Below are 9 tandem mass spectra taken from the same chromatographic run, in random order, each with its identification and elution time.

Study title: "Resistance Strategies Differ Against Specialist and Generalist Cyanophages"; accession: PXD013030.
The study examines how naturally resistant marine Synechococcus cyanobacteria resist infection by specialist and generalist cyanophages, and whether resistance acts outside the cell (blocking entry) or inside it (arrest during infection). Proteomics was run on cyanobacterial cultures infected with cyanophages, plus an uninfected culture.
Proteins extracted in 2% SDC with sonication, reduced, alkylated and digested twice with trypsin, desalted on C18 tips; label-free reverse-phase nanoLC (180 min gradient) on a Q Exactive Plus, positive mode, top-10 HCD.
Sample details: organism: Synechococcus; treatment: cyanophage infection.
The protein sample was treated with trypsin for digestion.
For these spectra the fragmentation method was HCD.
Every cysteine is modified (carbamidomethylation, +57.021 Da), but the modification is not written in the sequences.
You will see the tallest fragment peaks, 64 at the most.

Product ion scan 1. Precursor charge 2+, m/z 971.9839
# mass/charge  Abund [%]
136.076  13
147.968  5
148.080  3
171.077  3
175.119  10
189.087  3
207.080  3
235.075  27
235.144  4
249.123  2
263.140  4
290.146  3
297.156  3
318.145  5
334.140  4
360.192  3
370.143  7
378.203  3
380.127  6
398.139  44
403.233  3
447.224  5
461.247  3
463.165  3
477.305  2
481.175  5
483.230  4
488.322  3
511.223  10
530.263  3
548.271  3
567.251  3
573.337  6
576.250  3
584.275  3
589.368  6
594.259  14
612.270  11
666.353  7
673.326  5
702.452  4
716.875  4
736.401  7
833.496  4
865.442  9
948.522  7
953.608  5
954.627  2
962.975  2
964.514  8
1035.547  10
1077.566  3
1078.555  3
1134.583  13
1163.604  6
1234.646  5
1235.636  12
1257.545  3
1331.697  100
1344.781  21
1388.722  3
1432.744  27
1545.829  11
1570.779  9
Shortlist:
- M(+15.99)SYLTPAQAVEYGLIDR: 99%
Interpreted peaks:
m/z 136.08: Imm-Y
m/z 171.08: b2-CH4SO
m/z 175.12: y1
m/z 207.08: a2
m/z 235.08: b2
m/z 290.15: y2
m/z 297.16: int PAQ
m/z 334.14: b3-CH4SO
m/z 360.19: int YLT-H2O
m/z 370.14: a3
m/z 378.20: int YLT
m/z 380.13: b3-H2O
m/z 398.14: b3
m/z 403.23: y3
m/z 447.22: b4-CH4SO
m/z 483.23: a4
m/z 511.22: b4
m/z 548.27: b5-CH4SO
m/z 573.34: y5
m/z 584.28: a5
m/z 594.26: b5-H2O
m/z 612.27: b5
m/z 666.35: y12(2+)
m/z 716.88: y13(2+)
m/z 736.40: y6
m/z 865.44: y7
m/z 962.98: precursor-H2O(2+)
m/z 964.51: y8
m/z 1035.55: y9
m/z 1163.60: y10
m/z 1234.65: y11
m/z 1331.70: y12
m/z 1432.74: y13
m/z 1545.83: y14
RT: 194.4 min

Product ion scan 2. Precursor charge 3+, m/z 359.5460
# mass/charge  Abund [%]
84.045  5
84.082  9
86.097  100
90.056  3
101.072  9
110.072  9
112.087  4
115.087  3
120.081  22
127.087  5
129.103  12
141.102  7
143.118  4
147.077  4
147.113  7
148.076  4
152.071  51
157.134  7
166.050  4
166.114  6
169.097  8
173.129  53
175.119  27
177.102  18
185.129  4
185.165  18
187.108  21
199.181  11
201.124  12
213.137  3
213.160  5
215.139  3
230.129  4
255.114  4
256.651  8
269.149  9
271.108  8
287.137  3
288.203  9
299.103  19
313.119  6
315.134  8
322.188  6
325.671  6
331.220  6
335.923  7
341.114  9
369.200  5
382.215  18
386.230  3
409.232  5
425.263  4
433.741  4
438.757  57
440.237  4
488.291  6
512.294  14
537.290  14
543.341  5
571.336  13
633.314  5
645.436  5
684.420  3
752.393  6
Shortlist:
- TVIIGFDRR: 99%
Interpreted peaks:
m/z 86.10: Imm-L/I
m/z 112.09: Imm-R-NH3
m/z 120.08: Imm-F
m/z 166.11: y2(2+)
m/z 173.13: a2
m/z 175.12: y1
m/z 185.17: int VI-CO
m/z 201.12: b2
m/z 213.16: int VI
m/z 325.67: y5(2+)
m/z 331.22: y2
m/z 382.22: y6(2+)
m/z 438.76: y7(2+)
m/z 488.29: y8(2+)
m/z 633.31: y5-NH3
RT: 107.6 min

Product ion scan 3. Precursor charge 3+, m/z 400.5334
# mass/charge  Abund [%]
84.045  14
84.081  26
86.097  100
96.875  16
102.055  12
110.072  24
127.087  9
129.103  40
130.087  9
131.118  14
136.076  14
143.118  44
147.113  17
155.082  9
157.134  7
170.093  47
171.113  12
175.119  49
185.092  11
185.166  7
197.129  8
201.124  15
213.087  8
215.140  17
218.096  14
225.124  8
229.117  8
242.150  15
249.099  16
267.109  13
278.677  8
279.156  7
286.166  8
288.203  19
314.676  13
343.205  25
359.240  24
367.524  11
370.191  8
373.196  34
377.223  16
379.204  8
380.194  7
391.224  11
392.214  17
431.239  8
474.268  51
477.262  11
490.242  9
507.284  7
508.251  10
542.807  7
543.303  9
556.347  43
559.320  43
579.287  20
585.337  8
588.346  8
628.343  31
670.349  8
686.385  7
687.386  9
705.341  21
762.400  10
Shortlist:
- EHLQAM(+15.99)DALR: 99%
Interpreted peaks:
m/z 84.05: Imm-E-H2O
m/z 86.10: Imm-L/I
m/z 102.06: a1
m/z 110.07: Imm-H
m/z 175.12: y1
m/z 249.10: b2-H2O
m/z 267.11: b2
m/z 288.20: y2
m/z 359.24: y3
m/z 380.19: b3
m/z 474.27: y4
m/z 490.24: b4-H2O
m/z 508.25: b4
m/z 579.29: b5
m/z 628.34: y6-CH4SO
RT: 66.0 min

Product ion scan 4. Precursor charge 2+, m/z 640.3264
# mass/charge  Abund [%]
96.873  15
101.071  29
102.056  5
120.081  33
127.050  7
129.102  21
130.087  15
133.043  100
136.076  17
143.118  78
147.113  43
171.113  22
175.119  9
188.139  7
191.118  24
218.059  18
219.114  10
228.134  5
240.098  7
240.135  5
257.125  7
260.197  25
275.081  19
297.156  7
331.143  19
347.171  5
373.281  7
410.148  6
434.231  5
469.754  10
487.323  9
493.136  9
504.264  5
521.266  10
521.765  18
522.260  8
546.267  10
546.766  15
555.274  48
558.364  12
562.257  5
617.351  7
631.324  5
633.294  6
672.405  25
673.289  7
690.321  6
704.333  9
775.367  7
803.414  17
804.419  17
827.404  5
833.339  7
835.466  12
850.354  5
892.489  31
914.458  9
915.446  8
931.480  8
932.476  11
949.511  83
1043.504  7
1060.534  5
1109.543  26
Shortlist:
- GLCGGYNANIIK: 99%
Interpreted peaks:
m/z 129.10: y1-H2O
m/z 130.09: y1-NH3
m/z 133.04: Imm-C(cam)
m/z 136.08: Imm-Y
m/z 143.12: a2
m/z 147.11: y1
m/z 171.11: b2
m/z 218.06: int CG
m/z 228.13: int NI
m/z 260.20: y2
m/z 275.08: int CGG
m/z 331.14: b3
m/z 373.28: y3
m/z 487.32: y4
m/z 546.77: y10-NH3(2+)
m/z 555.27: y10(2+)
m/z 558.36: y5
m/z 631.32: precursor-H2O(2+)
m/z 672.41: y6
m/z 835.47: y7
m/z 892.49: y8
m/z 932.48: y9-NH3
m/z 949.51: y9
m/z 1109.54: y10
Apparently also in the isolation window: AFQQGELDLEK, 2+, precursor 639.32. Ions: b2 219.11, b3 347.17, y4 504.26, y5 617.35, y7 803.41, y8 931.48
RT: 116.0 min

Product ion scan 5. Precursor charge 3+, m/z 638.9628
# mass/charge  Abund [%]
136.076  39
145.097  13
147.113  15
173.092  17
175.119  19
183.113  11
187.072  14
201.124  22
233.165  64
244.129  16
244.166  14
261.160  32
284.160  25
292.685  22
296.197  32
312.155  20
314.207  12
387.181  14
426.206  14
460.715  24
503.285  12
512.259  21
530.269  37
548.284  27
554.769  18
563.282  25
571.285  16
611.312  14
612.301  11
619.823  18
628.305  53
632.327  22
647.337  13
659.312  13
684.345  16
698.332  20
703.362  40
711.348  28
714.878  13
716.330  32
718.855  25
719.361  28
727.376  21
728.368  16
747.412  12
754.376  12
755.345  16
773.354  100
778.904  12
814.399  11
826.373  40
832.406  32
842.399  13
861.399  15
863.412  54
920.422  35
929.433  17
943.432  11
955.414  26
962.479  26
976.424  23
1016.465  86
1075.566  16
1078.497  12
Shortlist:
- YREVYDEQEAEDLQK: 99%
Interpreted peaks:
m/z 136.08: Imm-Y
m/z 147.11: y1
m/z 503.29: y4
m/z 530.27: b4-H2O
m/z 548.28: b4
m/z 632.33: y5
m/z 703.36: y6
m/z 711.35: b5
m/z 814.40: y7-H2O
m/z 826.37: b6
m/z 832.41: y7
m/z 943.43: y8-NH3
m/z 955.41: b7
RT: 102.1 min

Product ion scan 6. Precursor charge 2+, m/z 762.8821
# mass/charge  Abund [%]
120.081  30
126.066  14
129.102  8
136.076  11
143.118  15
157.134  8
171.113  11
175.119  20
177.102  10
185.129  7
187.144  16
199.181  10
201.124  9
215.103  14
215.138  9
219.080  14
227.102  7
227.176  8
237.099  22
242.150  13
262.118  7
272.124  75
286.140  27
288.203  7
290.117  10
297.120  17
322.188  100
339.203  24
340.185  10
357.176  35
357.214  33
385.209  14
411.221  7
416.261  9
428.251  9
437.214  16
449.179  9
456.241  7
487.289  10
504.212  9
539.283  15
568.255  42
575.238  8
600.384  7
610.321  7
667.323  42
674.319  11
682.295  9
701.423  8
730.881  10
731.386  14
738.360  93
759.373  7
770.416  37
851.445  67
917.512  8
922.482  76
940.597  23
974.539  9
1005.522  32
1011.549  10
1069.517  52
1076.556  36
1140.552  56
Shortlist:
- VDGLAM(+15.99)ALAVMDFR: 99%
Interpreted peaks:
m/z 120.08: Imm-F
m/z 143.12: int GL-CO
m/z 157.13: int LA-CO
m/z 171.11: int GL
m/z 175.12: y1
m/z 185.13: int LA
m/z 215.10: b2
m/z 219.08: int AM(+15.99)
m/z 242.15: int GLA
m/z 272.12: b3
m/z 286.14: int DGL
m/z 290.12: int AM(+15.99)A
m/z 322.19: y2
m/z 357.18: int DGLA
m/z 357.21: a4
m/z 385.21: b4
m/z 428.25: a5
m/z 437.21: y3
m/z 456.24: b5
m/z 539.28: b6-CH4SO
m/z 568.26: y4
m/z 610.32: b7-CH4SO
m/z 667.32: y5
m/z 674.32: b7
m/z 730.88: precursor-CH4SO(2+)
m/z 731.39: precursor-CH4SO(2+) iso1
m/z 738.36: y6
m/z 851.45: y7
m/z 922.48: y8
m/z 1005.52: y9-CH4SO
m/z 1069.52: y9
m/z 1076.56: y10-CH4SO
m/z 1140.55: y10
RT: 222.3 min

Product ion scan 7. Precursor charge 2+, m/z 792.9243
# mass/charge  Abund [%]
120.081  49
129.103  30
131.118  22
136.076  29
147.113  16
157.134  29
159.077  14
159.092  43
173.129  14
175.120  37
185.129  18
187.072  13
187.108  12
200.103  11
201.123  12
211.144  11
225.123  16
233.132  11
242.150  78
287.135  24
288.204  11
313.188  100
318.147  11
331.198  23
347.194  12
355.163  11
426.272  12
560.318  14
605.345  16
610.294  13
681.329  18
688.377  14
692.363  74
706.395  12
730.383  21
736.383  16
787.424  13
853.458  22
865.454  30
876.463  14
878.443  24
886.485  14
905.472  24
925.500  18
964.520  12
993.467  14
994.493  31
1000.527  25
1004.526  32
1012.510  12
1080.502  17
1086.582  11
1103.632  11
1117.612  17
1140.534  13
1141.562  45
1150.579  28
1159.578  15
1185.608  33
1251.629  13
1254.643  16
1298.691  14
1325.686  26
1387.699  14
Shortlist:
- LPEQIQSEVSWLR: 99%
Interpreted peaks:
m/z 159.09: Imm-W
m/z 175.12: y1
m/z 211.14: b2
m/z 288.20: y2
m/z 692.36: b6-NH3
m/z 736.38: y12(2+)
m/z 876.46: y7
m/z 1004.53: y8
m/z 1117.61: y9
RT: 179.2 min

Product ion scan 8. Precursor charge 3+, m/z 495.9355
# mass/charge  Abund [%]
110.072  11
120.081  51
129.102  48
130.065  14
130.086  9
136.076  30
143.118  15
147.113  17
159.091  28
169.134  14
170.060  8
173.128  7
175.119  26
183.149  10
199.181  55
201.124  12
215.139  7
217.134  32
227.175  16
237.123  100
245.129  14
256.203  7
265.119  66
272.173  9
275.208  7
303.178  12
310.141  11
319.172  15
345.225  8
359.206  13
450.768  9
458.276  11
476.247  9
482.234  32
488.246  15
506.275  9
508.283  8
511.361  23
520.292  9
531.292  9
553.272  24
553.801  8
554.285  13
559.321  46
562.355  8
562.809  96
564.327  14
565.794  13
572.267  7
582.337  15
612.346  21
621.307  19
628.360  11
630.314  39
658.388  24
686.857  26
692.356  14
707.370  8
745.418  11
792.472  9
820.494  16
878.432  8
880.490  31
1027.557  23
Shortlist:
- LLEDDNKVTVSPR: 99%
Interpreted peaks:
m/z 175.12: y1
m/z 199.18: a2
m/z 227.18: b2
m/z 272.17: y2
m/z 359.21: y3
m/z 450.77: y8(2+)
m/z 458.28: y4
m/z 508.28: y9(2+)
m/z 559.32: y5
m/z 565.79: y10(2+)
m/z 621.31: y11-H2O(2+)
m/z 630.31: y11(2+)
m/z 658.39: y6
m/z 686.86: y12(2+)
RT: 138.9 min

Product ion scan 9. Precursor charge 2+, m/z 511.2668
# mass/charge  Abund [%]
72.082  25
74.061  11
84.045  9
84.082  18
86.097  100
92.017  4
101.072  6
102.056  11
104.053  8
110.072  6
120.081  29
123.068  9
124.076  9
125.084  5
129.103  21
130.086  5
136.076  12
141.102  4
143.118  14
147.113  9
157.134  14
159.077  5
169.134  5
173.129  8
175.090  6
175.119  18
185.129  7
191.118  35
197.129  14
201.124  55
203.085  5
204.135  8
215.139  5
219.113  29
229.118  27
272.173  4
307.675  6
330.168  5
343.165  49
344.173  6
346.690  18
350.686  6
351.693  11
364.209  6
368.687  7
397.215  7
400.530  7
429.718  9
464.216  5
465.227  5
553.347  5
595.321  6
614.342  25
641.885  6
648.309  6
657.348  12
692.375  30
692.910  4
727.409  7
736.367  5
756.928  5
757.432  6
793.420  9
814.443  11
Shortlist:
- DITPSYIGR: 85%
- another sequence or form: 15%
Interpreted peaks:
m/z 74.06: Imm-T
m/z 86.10: Imm-L/I
m/z 136.08: Imm-Y
m/z 175.12: y1
m/z 201.12: a2
m/z 229.12: b2
m/z 330.17: b3
m/z 346.69: y6(2+)
m/z 397.22: y7(2+)
m/z 595.32: y5
m/z 692.38: y6
m/z 793.42: y7
RT: 107.6 min